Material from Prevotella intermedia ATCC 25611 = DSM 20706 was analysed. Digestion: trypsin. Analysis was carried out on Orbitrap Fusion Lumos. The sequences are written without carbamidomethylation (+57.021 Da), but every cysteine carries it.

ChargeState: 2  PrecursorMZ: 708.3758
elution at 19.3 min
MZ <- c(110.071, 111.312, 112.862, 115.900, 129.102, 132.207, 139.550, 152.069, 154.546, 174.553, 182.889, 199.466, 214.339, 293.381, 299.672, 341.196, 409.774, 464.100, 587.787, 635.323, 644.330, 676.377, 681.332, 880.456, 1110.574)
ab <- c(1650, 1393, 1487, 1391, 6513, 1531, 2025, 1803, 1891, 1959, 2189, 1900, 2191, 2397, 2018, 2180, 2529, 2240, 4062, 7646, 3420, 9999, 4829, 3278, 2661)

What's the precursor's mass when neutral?
1414.737 Da. Working: subtract the proton mass 1.00728 from the m/z, then multiply by 2.

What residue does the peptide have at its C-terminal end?
Lysine (K).

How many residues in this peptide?
Residues: 12.

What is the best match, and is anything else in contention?
KLFM[Oxidation]AKPNEGHK
Confidence: 99%
Other possibilities: -

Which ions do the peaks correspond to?
* 110.07 = immonium H
* 129.10 = y1-H2O
* 341.20 = y3
* 587.79 = y10^2+
* 635.32 = b11^2+
* 644.33 = y11^2+
* 676.38 = prec-CH4SO^2+
* 681.33 = y6
* 880.46 = y8
* 1110.57 = y10-CH4SO